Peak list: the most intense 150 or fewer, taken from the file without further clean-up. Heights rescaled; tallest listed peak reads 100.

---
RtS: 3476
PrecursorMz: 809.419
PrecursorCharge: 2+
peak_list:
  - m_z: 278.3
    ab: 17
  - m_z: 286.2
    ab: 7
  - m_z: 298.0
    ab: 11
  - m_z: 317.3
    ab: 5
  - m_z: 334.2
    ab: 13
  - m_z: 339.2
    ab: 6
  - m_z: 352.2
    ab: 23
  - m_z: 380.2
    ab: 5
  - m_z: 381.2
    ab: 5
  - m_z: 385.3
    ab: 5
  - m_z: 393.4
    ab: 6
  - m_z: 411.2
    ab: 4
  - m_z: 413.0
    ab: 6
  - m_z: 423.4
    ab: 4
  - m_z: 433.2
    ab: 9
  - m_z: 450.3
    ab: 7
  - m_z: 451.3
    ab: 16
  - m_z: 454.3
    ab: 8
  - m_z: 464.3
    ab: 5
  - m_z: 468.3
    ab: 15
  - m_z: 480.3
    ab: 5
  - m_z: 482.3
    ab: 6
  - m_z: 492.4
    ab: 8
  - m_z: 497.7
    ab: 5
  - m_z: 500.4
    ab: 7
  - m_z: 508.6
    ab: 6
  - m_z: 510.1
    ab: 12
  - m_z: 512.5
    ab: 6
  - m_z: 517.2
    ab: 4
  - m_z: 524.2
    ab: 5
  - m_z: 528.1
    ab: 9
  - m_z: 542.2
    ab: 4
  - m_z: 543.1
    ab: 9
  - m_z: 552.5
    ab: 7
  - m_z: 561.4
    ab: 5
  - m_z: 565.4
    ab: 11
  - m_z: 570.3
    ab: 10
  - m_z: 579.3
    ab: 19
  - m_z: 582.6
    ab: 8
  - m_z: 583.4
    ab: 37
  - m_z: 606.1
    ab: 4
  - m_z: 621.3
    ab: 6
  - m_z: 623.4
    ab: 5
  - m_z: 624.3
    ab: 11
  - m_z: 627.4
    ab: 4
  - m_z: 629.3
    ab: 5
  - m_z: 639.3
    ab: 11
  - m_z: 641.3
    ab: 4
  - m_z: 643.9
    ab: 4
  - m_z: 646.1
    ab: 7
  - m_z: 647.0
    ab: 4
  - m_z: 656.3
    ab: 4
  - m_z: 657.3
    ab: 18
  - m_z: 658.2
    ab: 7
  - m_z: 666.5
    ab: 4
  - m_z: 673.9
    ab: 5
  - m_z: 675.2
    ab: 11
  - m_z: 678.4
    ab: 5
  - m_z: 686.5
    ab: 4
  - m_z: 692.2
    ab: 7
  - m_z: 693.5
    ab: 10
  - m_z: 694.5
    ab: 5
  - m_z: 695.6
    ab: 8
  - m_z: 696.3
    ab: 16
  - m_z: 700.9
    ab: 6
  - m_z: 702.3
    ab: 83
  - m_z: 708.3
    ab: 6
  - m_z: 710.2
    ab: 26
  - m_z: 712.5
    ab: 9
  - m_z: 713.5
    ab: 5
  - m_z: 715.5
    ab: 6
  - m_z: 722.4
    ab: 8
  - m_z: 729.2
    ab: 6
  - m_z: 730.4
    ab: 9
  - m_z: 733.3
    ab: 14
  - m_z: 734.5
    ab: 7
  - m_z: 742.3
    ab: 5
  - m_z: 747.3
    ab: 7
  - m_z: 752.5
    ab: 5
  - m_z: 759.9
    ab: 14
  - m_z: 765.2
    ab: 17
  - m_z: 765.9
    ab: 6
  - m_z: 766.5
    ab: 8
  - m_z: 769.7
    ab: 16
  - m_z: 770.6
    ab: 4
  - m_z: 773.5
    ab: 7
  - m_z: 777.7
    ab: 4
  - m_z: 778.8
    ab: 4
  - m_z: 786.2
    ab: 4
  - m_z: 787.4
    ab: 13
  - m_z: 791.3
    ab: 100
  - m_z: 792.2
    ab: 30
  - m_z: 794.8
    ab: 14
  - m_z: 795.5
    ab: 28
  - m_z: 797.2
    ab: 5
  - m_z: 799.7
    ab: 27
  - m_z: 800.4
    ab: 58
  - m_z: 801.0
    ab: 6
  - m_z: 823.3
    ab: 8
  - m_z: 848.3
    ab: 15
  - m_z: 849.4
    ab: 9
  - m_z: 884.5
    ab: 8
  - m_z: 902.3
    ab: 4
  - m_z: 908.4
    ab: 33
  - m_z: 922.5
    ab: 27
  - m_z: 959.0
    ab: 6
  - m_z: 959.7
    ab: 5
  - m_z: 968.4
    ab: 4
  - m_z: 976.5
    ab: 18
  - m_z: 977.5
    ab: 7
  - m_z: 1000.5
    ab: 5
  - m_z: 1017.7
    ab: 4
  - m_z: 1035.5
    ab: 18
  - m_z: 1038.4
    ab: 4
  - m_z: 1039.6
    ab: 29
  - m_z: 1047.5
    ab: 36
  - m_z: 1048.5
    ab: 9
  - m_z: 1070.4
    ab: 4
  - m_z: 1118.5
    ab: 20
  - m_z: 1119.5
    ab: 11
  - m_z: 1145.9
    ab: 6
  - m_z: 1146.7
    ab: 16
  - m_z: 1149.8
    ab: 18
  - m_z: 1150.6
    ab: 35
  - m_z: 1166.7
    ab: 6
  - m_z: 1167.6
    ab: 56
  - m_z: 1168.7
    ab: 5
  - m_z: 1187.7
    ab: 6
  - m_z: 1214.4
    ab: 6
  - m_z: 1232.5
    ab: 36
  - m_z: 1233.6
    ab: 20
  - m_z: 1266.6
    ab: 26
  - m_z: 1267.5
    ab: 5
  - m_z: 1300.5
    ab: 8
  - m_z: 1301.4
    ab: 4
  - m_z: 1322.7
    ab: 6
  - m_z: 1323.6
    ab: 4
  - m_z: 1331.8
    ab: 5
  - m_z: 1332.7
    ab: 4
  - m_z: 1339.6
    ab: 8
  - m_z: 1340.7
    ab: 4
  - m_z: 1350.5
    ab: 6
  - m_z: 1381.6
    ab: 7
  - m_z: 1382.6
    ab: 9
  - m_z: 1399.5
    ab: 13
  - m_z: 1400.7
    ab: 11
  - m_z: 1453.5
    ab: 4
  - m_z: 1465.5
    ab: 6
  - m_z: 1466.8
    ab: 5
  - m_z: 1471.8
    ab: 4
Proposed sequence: VDHVQMIVLDEADK[+6.0201]
Match confidence: 99%
PTMs: a heavy SILAC label on K14; Molecular formula: C63[13C]6H114N18O24S; Cleavages seen: 13 of 13; From protein: Probable ATP-dependent RNA helicase DDX6 (Ddx6, P54823); Order not shown by the fragments: none
Identified fragments: 334.2 is b3-H2O; 339.2 is y3; 352.2 is b3; 433.2 is b4-H2O; 450.3 is y4-H2O; 451.3 is b4; 468.3 is y4; 579.3 is b5; 583.4 is y5; 678.4 is y6-H2O; 693.5 is b6-NH3 or y12-H2O 2+; 696.3 is y6; 702.3 is y12 2+; 710.2 is b6; 759.9 is y13 2+; 795.5 is y7; 800.4 is precursor-H2O 2+; 823.3 is b7; 908.4 is y8; 922.5 is b8; 1035.5 is b9; 1039.6 is y9; 1150.6 is b10; 1167.6 is y10; 1168.7 is y10 iso1; 1266.6 is y11; 1267.5 is y11 iso1; 1350.5 is b12; 1465.5 is b13

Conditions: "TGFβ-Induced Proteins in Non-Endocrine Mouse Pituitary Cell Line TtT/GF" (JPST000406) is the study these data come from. Species sampled: Mus musculus. The study asks which proteins are induced by TGFβ in the mouse pituitary cell line TtT/GF, which has folliculostellate and pericyte-like properties. SILAC was used: vehicle-treated cells in light medium were mixed with heavy-labelled cells treated with TGFβ or with the TGFβ receptor I inhibitor SB431542, in three experiments, with fractionated samples measured twice. The peptides result from digestion with trypsin. Measurements were performed with LTQ Orbitrap as the instrument. Expect fragment mass errors of up to 0.5 m/z.